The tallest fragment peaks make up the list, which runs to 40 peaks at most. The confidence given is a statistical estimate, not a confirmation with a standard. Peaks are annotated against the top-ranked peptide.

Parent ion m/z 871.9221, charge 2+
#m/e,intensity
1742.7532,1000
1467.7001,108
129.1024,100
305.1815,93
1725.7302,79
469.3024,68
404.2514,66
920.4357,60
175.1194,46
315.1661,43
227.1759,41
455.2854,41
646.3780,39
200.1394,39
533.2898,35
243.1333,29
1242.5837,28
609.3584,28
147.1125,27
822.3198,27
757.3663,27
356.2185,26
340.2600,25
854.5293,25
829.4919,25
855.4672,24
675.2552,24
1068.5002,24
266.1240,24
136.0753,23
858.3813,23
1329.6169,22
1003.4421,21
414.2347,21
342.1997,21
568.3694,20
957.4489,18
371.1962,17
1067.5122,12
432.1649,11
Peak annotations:
858.38 → y7
957.45 → y8 +V
1242.58 → y11 +GVE
1329.62 → y12 +S
200.14 → b2 +AK
315.17 → b3 +D
414.23 → b4 +V
First choice: AKDVSGVEVLMDQHQS
Posterior probability: 0.90
Monoisotopic mass: 1741.8305 Da; Matched intensity: 8%; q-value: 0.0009; Specificity: one end was not made by the enzyme; Order not fixed by the main ion series: A1-K2, G6-E8, L10-S16

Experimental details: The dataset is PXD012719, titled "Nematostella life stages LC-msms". Species of origin: Nematostella vectensis. Digestion enzyme: trypsin. Measurements were performed with Q Exactive as the instrument. Fragment m/z values are singly charged equivalents where a charge could be assigned, and as recorded otherwise.